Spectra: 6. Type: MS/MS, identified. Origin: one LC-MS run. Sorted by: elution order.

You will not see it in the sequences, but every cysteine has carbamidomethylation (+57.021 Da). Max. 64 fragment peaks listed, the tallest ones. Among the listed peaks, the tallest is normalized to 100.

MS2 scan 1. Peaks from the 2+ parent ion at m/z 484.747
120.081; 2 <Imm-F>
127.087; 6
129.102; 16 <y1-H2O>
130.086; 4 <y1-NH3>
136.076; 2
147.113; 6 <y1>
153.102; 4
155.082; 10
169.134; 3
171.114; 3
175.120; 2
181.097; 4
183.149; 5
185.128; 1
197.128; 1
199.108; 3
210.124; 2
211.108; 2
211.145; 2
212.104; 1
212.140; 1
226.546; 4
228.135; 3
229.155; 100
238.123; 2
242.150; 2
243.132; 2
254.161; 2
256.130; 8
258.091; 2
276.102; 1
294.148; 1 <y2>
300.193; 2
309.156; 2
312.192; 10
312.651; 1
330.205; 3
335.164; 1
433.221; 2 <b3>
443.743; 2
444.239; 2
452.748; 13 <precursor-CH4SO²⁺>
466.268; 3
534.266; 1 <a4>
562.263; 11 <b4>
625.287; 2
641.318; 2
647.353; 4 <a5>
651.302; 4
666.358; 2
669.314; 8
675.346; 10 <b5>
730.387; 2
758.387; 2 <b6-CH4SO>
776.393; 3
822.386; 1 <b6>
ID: RFEEIM(+15.99)K
Match confidence: very likely, 90%
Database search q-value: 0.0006
Stretches of unproven order: R1-E3

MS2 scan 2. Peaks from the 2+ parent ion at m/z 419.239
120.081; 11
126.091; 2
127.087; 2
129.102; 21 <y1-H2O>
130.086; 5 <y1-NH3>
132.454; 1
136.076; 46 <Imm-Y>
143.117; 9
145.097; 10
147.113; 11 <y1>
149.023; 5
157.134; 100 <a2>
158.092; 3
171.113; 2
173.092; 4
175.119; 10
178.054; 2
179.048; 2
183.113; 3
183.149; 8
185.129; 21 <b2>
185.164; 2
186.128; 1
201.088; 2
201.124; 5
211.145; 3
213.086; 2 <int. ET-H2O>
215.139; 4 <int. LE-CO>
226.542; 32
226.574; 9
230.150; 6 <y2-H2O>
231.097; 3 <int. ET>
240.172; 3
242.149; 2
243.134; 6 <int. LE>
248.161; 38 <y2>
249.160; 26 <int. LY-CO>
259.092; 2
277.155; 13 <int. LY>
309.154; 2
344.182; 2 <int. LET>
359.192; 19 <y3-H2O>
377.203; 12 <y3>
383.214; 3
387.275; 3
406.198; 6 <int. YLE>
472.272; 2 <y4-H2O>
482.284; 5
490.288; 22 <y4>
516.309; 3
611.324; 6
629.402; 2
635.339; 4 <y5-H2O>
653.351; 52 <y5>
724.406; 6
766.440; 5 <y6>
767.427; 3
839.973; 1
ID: ALYLETK
Match confidence: near certain, 99%
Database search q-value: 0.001
Stretches of unproven order: none

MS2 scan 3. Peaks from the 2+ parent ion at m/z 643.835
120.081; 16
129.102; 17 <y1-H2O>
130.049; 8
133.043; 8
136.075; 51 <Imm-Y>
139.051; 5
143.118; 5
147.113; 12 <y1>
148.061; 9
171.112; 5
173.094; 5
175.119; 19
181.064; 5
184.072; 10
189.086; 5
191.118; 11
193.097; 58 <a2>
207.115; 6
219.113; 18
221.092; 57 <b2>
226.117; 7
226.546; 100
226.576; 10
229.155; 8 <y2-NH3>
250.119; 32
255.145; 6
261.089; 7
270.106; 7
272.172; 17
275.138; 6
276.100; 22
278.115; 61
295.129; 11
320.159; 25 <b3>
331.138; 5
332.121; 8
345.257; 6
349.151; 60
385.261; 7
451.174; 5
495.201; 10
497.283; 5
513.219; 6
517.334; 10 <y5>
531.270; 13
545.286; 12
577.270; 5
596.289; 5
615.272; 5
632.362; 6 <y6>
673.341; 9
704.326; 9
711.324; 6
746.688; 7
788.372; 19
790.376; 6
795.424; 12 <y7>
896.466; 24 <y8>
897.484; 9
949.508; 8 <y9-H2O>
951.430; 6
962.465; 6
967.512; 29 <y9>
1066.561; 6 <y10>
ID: GYVATYDATVVK
Match confidence: near certain, 99%
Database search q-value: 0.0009
Stretches of unproven order: G1-Y2, A8-V11

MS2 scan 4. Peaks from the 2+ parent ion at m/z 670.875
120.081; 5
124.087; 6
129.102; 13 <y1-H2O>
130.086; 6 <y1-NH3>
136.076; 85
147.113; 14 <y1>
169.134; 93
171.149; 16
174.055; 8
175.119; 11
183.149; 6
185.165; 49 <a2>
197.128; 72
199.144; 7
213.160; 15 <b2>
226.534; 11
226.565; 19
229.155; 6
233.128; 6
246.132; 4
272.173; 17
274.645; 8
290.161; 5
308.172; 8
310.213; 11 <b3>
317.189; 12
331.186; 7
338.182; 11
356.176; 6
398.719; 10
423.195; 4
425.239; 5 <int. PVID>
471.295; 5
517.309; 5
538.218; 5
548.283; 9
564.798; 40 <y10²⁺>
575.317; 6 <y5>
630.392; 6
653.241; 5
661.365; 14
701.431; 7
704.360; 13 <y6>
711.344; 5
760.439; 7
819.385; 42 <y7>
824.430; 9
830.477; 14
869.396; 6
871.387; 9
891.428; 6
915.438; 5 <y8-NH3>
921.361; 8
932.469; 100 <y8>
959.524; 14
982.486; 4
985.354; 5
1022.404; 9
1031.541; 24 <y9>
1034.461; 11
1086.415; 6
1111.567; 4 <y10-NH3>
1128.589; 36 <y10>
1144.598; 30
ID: IVPVIDENSNIK
Match confidence: near certain, 99%
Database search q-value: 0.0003
Stretches of unproven order: I1-V2, N8-I11

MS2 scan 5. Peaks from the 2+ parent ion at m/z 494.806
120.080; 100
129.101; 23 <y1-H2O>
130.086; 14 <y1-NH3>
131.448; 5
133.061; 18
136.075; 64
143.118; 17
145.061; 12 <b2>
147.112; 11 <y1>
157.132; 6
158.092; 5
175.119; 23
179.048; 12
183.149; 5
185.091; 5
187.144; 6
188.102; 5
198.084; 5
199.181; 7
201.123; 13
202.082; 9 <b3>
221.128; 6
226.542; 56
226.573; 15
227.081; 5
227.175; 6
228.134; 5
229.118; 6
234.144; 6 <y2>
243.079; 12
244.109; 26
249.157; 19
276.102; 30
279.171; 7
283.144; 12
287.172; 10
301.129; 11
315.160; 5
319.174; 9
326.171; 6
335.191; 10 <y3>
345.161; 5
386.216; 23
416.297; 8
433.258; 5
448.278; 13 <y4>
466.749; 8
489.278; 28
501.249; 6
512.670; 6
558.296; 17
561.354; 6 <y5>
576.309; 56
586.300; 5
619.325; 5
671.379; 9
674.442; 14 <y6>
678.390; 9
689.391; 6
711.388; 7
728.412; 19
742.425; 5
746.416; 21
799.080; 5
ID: SGGILIITSK
Match confidence: very likely, 90%
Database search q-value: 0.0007
Stretches of unproven order: S1-G2

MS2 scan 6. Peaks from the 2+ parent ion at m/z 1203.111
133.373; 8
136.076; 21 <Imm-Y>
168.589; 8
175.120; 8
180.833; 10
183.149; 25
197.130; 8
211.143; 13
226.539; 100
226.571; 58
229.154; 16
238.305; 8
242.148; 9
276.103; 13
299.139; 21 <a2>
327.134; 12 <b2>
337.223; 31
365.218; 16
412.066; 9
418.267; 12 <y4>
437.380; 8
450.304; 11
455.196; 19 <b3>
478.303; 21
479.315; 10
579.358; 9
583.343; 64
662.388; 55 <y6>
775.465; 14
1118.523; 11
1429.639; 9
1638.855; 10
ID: YYQLSLNYQNTQNLPFGTLK
Match confidence: very likely, 90%
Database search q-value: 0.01
Stretches of unproven order: L4-L14, P15-F16, G17-K20

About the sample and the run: The sample was prepared from Fervidobacterium changbaicum. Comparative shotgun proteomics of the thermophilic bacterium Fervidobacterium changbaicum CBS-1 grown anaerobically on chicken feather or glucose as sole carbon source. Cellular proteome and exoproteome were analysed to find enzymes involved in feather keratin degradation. The sample: strain: CBS-1; genome: CP026721. Proteins were proteolysed with trypsin. Instrument | Orbitrap Exploris 480.